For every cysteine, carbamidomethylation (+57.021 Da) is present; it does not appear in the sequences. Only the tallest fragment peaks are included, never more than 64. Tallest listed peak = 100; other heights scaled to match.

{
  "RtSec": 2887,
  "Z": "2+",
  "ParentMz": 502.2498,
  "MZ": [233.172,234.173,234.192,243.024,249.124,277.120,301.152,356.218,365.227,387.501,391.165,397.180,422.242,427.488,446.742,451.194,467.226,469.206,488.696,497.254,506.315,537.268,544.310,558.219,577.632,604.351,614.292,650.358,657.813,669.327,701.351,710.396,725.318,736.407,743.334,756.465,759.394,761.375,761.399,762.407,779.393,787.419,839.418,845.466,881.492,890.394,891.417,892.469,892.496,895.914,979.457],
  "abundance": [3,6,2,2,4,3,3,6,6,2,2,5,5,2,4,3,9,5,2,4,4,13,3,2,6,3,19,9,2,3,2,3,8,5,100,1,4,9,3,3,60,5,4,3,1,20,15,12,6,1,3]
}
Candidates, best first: {"LFEFYER": "95%"}
Precursor mass error: +3.9 ppm | Explained intensity: 43% | From protein: NADH dehydrogenase subunit 7 (CHLRE_09g405850v5, Q6V9A8) | Position in protein: 214-220 | Species: Chlamydomonas reinhardtii | Measured neutral mass: 1002.485 Da | Stretches of unproven order: Y5-R7
Matched peaks:
- 249.12: FE-CO internal
- 277.12: FE internal
- 467.23: y3+
- 537.27: b4+
- 614.29: y4+
- 725.32: y5-H2O+
- 743.33: y5+
- 890.39: y6+

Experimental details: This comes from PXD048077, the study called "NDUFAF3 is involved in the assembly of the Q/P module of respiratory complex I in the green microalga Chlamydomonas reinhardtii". Species of origin: Chlamydomonas reinhardtii. Conditions of this sample: material: purified mitochondria; extract: immunoprecipitation eluate. Digestion of the proteins employed trypsin. Note that the instrument was Q Exactive.